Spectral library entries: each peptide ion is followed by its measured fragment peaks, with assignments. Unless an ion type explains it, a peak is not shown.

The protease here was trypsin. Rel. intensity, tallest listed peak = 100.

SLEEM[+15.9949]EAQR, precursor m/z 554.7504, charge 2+
158.092: 3 = y1-NH3
173.128: 100 = a2
175.119: 25 = y1
201.123: 23 = b2
241.082: 3 = EE-H2O internal
259.092: 2 = EE internal
277.085: 3 = EM[+15.9949] internal
286.149: 3 = y2-NH3
293.651: 2 = y5-CH4SO^2+
303.177: 7 = y2
325.650: 2 = y5^2+
330.165: 3 = b3
357.188: 2 = y3-NH3
374.214: 12 = y3
485.247: 2 = y4-H2O
503.257: 12 = y4
586.293: 10 = y5-CH4SO
650.292: 8 = y5
715.336: 18 = y6-CH4SO
779.334: 10 = y6
844.378: 31 = y7-CH4SO
890.363: 3 = y7-H2O
908.376: 13 = y7
Reliability: confident, 99%

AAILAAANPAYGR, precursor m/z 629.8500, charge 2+
136.076: 10 = imm Y
143.081: 15 = b2
157.133: 7 = AI-CO internal
158.092: 4 = y1-NH3
169.097: 9 = PA internal
175.119: 25 = y1
185.128: 16 = AI internal
199.181: 21 = IL-CO internal
212.103: 3 = NP internal
214.119: 14 = AAA internal
227.176: 19 = IL internal
232.141: 9 = y2
256.165: 79 = b3
283.141: 4 = ANP internal
298.212: 10 = AIL internal
327.202: 26 = LAAA internal
341.255: 8 = a4
354.179: 4 = AANP internal
369.248: 15 = b4
378.178: 5 = y3-NH3
395.205: 6 = y3
412.291: 5 = a5
440.287: 9 = b5
546.269: 8 = y5-NH3
563.293: 49 = y5
660.312: 6 = y6-NH3
677.336: 29 = y6
748.372: 50 = y7
819.410: 70 = y8
890.447: 100 = y9
1003.529: 43 = y10
Reliability: confident, 99%

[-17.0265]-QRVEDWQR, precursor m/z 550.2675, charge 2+
158.092: 15 = y1-NH3
159.091: 15 = imm W
175.119: 100 = y1
251.114: 18 = b2-NH3
268.140: 22 = b2
303.178: 14 = y2
350.183: 16 = b3-NH3
489.257: 60 = y3
604.288: 18 = y4
611.280: 72 = b5
733.333: 21 = y5
797.365: 20 = b6
832.392: 18 = y6
Reliability: confident, 99%